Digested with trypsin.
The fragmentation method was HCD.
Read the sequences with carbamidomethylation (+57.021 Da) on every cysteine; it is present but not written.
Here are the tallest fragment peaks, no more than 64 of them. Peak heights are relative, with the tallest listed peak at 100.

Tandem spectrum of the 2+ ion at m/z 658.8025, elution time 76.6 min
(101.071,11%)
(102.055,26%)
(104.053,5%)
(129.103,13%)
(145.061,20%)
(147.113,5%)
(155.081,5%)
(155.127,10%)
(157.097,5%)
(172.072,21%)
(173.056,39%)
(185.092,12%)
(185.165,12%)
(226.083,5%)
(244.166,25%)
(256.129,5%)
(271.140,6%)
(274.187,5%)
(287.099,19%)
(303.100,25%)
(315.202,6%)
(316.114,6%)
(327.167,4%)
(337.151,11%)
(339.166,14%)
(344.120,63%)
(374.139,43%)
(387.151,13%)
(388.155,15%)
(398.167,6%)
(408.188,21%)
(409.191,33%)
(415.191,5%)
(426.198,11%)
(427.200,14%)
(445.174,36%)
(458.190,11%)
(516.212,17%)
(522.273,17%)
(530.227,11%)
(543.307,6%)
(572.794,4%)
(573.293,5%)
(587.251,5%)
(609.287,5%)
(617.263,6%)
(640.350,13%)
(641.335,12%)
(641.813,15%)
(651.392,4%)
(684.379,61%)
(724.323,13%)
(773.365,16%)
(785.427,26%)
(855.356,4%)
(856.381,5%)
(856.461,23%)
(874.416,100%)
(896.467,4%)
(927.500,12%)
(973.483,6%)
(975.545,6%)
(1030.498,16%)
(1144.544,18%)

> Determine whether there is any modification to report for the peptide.
Yes. Mods: carbamylation on the N-terminus.

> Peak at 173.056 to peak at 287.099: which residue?
Gap 114.043: asparagine (N), residue mass 114.043.

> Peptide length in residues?
Peptide length = 12 residues.

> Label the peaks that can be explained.
- 147.113: y(1) +K
- 244.166: y(2) +P
- 315.202: y(3) +A
- 773.365: y(7)
- 874.416: y(8) +T
- 973.483: y(9) +V
- 1030.498: y(10) +G
- 1144.544: y(11) +N
- 173.056: b(1) +[Carbamyl]-E
- 287.099: b(2) +N
- 344.120: b(3) +G
- 129.103: y(1)-H2O
- 145.061: a(1)
- 271.140: internal NGV
- 102.055: Imm-E

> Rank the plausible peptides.
[Carbamyl]-ENGVTDDLDAPK [0.99]

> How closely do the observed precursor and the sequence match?
Error +1.0 ppm vs. calculated m/z 658.8019.

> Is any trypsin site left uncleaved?
Missed cleavages: none.

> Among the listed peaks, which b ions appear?
b1, b2 and b3.

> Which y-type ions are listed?
y1, y2, y3, y7, y8, y9, y10 and y11.